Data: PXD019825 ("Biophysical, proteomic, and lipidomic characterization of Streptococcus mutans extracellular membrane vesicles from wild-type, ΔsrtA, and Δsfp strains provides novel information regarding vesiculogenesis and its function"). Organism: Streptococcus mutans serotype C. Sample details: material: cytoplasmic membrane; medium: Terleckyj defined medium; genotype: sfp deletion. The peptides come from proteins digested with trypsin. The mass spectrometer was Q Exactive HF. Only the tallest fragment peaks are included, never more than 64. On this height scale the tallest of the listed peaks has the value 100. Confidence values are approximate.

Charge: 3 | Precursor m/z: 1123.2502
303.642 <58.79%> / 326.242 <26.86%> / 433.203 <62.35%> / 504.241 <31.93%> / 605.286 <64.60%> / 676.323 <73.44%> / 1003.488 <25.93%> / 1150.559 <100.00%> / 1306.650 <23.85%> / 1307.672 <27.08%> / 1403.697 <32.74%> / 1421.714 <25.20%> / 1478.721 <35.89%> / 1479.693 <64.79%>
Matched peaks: {"y4": 433.203, "y5 +A": 504.241, "y6 +T": 605.286, "y7 +A": 676.323, "y10 +DVL": 1003.488, "y11 +F": 1150.559, "y13 +GV": 1306.650, "y15 +GD": 1478.721, "b3 +ILV": 326.242, "b14": 1421.714, "b14-18": 1403.697}
Leading candidate: ILVFDLGGGTFDVSILELGDGVFDVLATAGDNK - strong, 90%
Modified residues: none | Molecular formula: C153H239N35O50 | Calculated mass: 3366.7235 Da | Explained intensity: 77% | Bond coverage: 10 of 32 | From protein: Chaperone protein DnaK (dnaK, O06942) | Taxon: Streptococcus mutans